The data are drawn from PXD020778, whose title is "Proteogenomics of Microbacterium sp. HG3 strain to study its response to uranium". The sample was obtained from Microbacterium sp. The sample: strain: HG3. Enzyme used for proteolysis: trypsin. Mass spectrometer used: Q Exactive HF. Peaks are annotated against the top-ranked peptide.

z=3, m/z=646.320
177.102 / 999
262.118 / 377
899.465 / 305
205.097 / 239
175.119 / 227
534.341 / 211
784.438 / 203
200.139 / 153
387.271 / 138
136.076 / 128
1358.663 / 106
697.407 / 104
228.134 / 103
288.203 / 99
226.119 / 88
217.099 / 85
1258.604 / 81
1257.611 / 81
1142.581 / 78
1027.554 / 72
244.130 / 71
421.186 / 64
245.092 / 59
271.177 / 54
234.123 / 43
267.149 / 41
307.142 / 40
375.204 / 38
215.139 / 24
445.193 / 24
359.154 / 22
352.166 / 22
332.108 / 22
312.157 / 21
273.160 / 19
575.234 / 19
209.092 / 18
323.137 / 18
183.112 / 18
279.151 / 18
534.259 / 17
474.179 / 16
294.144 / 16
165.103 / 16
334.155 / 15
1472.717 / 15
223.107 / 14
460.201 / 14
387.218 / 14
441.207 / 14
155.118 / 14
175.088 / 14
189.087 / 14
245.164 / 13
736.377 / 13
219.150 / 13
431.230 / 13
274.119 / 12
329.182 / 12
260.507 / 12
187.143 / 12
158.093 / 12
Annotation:
175.119	y1
288.203	y2
387.271	y3
534.341	y4
697.407	y5
784.438	y6
899.465	y7
1027.554	y8
1142.581	y9
1257.611	y10
1358.663	y11
736.377	y12++
205.097	b2
352.166	b3
158.093	y1-NH3
271.177	y2-NH3
334.155	b3-H2O
177.102	a2
187.143	internal LT-CO
200.139	internal NL-CO
215.139	internal LT
228.134	internal NL
234.123	internal FN-CO
244.130	internal DK
262.118	internal FN
329.182	internal NLT
332.108	internal TDD
359.154	internal DDK
375.204	internal FNL
445.193	internal LTDD
460.201	internal TDDK
474.179	internal DDKD
136.076	Y immonium
1258.604	y10 iso1
Interpretation: GFFNLTDDKDSYFVLR - 0.99
Monoisotopic mass: 1935.9367 Da
Explained intensity: 85%
Bond coverage: 14 of 15
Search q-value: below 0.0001
Measured neutral mass: 1935.938 Da
Order not fixed by the main ion series: G1-F2